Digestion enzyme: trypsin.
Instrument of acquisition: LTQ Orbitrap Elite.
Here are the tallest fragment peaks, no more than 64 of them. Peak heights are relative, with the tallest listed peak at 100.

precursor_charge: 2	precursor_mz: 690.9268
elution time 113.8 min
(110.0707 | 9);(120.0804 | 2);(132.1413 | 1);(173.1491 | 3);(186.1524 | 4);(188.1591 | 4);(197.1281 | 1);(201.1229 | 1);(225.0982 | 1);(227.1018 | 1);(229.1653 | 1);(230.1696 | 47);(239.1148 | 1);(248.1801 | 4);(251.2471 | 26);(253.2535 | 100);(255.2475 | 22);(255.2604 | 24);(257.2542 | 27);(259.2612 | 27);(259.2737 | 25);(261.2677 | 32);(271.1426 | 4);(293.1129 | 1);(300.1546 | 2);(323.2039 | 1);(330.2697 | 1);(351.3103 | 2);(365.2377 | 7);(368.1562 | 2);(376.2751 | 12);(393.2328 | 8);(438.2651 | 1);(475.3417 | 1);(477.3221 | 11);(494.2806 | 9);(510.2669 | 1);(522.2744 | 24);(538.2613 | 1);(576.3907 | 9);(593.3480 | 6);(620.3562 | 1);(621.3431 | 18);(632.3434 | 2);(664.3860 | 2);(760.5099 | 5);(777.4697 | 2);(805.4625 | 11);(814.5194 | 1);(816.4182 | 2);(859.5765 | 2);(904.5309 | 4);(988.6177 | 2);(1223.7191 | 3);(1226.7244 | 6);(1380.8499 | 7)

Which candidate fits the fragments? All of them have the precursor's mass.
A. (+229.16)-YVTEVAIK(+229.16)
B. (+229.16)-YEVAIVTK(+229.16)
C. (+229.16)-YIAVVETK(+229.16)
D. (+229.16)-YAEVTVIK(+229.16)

Choose B, (+229.16)-YEVAIVTK(+229.16). b and y ions matched to peaks: 4 for A, 11 for B, 6 for C and 3 for D.

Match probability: 99%
Fragment matches: 230.1696 = intact tag, 300.1546 = internal-EVA, 365.2377 = a1+, 376.2751 = y1+, 393.2328 = b1+, 477.3221 = y2+, 494.2806 = a2+, 522.2744 = b2+, 576.3907 = y3+, 593.3480 = a3+, 621.3431 = b3+, 760.5099 = y5+, 777.4697 = a5+, 805.4625 = b5+, 859.5765 = y6+, 904.5309 = b6+, 988.6177 = y7+, 1380.8499 = parent+